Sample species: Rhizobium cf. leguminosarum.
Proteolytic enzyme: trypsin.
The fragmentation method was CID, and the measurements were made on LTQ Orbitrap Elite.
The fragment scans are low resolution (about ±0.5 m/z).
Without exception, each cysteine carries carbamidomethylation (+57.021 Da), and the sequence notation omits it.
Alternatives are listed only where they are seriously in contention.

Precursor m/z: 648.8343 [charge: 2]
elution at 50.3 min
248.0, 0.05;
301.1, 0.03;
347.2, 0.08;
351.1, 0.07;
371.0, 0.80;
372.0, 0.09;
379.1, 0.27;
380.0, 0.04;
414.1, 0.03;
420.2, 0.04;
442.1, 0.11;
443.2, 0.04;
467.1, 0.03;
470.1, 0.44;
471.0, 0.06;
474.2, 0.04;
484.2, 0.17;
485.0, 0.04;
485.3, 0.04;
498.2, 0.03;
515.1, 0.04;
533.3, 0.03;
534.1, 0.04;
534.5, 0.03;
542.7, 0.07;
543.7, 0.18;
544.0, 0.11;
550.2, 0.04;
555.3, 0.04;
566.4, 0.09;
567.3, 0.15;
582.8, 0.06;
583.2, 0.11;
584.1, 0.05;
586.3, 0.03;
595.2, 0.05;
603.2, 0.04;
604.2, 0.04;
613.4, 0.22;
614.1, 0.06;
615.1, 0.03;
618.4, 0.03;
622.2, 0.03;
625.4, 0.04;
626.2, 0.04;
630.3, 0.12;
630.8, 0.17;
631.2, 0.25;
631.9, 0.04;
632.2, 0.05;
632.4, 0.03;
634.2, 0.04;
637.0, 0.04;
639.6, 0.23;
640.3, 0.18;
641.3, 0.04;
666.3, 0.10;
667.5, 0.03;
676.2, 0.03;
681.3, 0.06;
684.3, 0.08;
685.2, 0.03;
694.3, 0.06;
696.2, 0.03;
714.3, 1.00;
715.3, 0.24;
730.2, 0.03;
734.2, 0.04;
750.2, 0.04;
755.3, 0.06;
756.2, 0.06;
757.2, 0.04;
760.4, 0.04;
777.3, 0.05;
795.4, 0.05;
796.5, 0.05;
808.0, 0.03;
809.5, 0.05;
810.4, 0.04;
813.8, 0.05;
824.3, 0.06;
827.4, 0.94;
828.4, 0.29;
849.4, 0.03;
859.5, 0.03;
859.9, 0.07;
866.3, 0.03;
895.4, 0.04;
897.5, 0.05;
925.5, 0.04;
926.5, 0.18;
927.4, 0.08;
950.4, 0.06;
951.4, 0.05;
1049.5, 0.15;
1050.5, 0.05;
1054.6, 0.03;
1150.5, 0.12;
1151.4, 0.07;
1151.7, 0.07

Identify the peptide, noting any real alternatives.
(-17.03)-QVCVITEHVTK 99%

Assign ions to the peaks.
347.2  y3
484.2  y4
613.4  y5
714.3  y6
827.4  y7
926.5  y8
543.7  y9(2+)
371.0  b3
470.1  b4
583.2  b5
684.3  b6
950.4  b8
1049.5  b9
1150.5  b10
809.5  y7-H2O
666.3  b6-H2O
795.4  b7-H2O
442.1  a4
555.3  a5
639.6  parent-H2O(2+)
372.0  b3 iso1
471.0  b4 iso1
485.0  y4 iso1
584.1  b5 iso1
667.5  b6-H2O iso1
685.2  b6 iso1
715.3  y6 iso1
828.4  y7 iso1
927.4  y8 iso1
1050.5  b9 iso1
1151.4  b10 iso1

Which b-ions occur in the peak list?
b3, b4, b5, b6, b8, b9 and b10.

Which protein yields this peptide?
3-oxoacid CoA-transferase (BMW22_32970, A0A1L3ZL73, Rhizobium leguminosarum), residues 156 to 166; the same sequence is also encoded elsewhere (other genes: 19).

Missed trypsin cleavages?
None were missed.

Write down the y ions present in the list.
y3, y4, y5, y6, y7, y8 and y9.